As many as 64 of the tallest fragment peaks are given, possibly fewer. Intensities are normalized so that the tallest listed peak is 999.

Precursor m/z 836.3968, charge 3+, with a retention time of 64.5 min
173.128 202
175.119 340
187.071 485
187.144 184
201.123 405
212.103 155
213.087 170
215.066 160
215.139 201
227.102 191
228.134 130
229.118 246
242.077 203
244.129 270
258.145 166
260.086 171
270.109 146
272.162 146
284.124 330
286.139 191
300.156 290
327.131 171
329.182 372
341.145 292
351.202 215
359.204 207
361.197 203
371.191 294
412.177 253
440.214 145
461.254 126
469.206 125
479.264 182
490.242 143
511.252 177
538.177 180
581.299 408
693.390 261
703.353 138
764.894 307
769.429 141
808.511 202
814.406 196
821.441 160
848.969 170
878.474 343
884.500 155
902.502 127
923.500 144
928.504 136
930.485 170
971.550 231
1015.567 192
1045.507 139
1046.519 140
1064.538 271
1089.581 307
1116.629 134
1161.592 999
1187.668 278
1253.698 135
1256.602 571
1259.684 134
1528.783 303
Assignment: GEVPENAVGFWC(cam)PGEGQTIQGFK
ID confidence: probable
Next best: -
Molecular formula: C112H163N29O35S | Calculated mass: 2506.1587 Da | Mass error: +3.9 ppm | Matched intensity: 34% | Source protein: Immune mapped protein 2 N-terminal domain-containing protein (PTTT1_LOCUS31481, A0A8J9S891) | Residues: 47-69 | Precursor neutral mass: 2506.169 Da | Order not shown by the fragments: G1-E2, P4-C12, G14-E15, G16-Q17, T18-I19, G21-K23
Peak identities:
187.071	b2
228.134	int(AVG)
258.145	a3
284.124	int(PGE)
286.139	b3
341.145	int(PEN)
351.202	y3
440.214	int(VPEN)
461.254	y4-H2O
469.206	int(PGEGQ)
479.264	y4
511.252	int(PENAV)
581.299	y11^2
693.390	y6
878.474	y8
1046.519	y10-H2O
1064.538	y10
1161.592	y11
Another precursor seems to contribute: LSDDSSLTATLM(ox)PNDNLNVEWR, charge 3, m/z 836.40; its peaks: y1 175.119, b2 201.123, y2 361.197, y3 490.242, y5 703.353, y7 930.485, y8 1045.507, y10 1256.602

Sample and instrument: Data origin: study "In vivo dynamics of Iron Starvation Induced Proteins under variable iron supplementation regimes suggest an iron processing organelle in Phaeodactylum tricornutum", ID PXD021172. The sample derives from Phaeodactylum tricornutum. Recorded for this sample: material: cells. The protease used was trypsin. The experiment used Q Exactive Plus as its mass spectrometer.